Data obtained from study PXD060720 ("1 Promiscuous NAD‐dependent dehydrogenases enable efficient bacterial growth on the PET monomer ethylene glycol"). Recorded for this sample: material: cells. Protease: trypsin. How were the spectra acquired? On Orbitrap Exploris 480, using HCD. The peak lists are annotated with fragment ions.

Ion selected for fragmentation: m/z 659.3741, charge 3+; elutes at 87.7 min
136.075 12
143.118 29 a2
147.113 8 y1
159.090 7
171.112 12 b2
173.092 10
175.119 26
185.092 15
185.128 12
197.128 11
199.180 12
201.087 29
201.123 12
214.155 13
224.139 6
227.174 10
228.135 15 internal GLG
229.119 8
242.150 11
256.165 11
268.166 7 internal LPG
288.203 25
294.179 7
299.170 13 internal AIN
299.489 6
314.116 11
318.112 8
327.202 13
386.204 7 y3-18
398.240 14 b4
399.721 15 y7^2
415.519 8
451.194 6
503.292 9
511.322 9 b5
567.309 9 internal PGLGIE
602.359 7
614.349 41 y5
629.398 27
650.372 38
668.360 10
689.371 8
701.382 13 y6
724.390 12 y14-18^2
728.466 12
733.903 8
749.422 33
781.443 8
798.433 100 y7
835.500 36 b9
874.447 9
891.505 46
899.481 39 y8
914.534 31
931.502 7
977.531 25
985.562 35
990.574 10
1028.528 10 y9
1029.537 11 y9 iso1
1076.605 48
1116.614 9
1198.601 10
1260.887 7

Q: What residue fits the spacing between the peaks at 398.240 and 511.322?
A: The separation is 113.082, consistent with leucine or isoleucine (L/I) at residue mass 113.084.

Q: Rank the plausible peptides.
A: {"VAINLPGLGIETPSPIQEK": 0.99}

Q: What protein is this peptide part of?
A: DEAD/DEAH box helicase domain protein (Pden_1743, A1B2U6), residues 78 to 96.

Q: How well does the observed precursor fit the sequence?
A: Compared with the calculated m/z (659.3736), the error amounts to +0.7 ppm.